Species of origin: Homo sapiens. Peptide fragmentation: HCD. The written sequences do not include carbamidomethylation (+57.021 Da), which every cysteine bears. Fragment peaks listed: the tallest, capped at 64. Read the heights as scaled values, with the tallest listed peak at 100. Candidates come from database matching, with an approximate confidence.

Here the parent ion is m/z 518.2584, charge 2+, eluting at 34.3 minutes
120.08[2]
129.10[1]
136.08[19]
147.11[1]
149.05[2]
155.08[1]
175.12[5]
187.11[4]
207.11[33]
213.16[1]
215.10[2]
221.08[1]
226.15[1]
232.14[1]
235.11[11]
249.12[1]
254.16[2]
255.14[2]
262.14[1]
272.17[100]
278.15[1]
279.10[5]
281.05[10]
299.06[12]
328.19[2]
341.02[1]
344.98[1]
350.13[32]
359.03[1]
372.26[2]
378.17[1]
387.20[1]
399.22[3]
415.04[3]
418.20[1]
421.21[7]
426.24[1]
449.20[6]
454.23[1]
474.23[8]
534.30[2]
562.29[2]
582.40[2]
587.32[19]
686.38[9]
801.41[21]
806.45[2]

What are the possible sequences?
AYDVLSDPR
Probability correct: 0.99

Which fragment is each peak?
imm. Y = 136.08, y1+ = 175.12, int DV-CO = 187.11, a2+ = 207.11, int VL = 213.16, int DV = 215.10, b2+ = 235.11, y2-H2O+ = 254.16, y2-NH3+ = 255.14, y2+ = 272.17, int YD = 279.10, int DVL = 328.19, b3+ = 350.13, int YDV = 378.17, y3+ = 387.20, a4+ = 421.21, b4+ = 449.20, y4+ = 474.23, b5+ = 562.29, y5+ = 587.32, y6+ = 686.38, y7+ = 801.41

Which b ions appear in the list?
b2, b3, b4 and b5.